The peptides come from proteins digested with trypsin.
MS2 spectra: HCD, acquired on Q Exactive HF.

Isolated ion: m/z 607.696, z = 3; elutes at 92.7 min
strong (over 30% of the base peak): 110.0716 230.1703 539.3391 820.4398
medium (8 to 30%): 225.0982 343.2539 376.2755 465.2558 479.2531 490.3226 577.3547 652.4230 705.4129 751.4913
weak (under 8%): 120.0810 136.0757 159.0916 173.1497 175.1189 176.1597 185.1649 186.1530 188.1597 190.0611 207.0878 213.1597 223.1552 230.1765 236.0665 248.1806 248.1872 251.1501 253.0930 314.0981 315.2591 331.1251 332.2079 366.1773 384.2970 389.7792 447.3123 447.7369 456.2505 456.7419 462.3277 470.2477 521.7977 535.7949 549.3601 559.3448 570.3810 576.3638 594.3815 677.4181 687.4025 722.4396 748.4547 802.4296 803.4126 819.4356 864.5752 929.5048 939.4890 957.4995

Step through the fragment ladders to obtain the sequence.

The 3+ precursor at m/z 607.696 corresponds to a neutral mass of 1820.066 Da.

For the y series, read from the C-terminus and start from water plus a proton (19.018):
y1 376.2755: +357.2577 = K(+229.16)
y2 539.3391: +163.0636 = Y
y3 652.4230: +113.0839 = L/I
y4 751.4913: +99.0683 = V
y5 864.5752: +113.0839 = L/I
From the last y ion to the intact peptide (MH+): 956.50 = an unassigned stretch

Take a proton (1.007) as the start and read the b series from the N-terminus:
b1 343.2539: +342.2466 = L/I with the terminal +229.16
b2 490.3226: +147.0687 = F
b3 577.3547: +87.0321 = S
b4 705.4129: +128.0582 = Q
b5 820.4398: +115.0269 = D
b6 957.4995: +137.0597 = H

Calculated mass 1820.060 Da; matched peptide [TMT6plex]-LFSQDHLVIYK[TMT6plex]. These steps cannot tell L from I.

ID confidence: confident, 99%
Peak labels: 110.0716 Imm-H | 120.0810 Imm-F | 136.0757 Imm-Y | 185.1649 LV-CO internal | 213.1597 LV internal | 223.1552 HL-CO internal | 225.0982 DH-CO internal | 230.1703 intact tag | 251.1501 HL internal | 253.0930 DH internal | 315.2591 a1 | 331.1251 SQD internal | 343.2539 b1 | 366.1773 DHL internal | 376.2755 y1 | 462.3277 a2 | 470.2477 b6-H2O++ | 479.2531 b6++ | 490.3226 b2 | 535.7949 b7++ | 539.3391 y2 | 549.3601 a3 | 559.3448 b3-H2O | 577.3547 b3 | 652.4230 y3 | 677.4181 a4 | 687.4025 b4-H2O | 705.4129 b4 | 751.4913 y4 | 802.4296 b5-H2O | 803.4126 b5-NH3 | 820.4398 b5 | 864.5752 y5 | 929.5048 a6 | 939.4890 b6-H2O | 957.4995 b6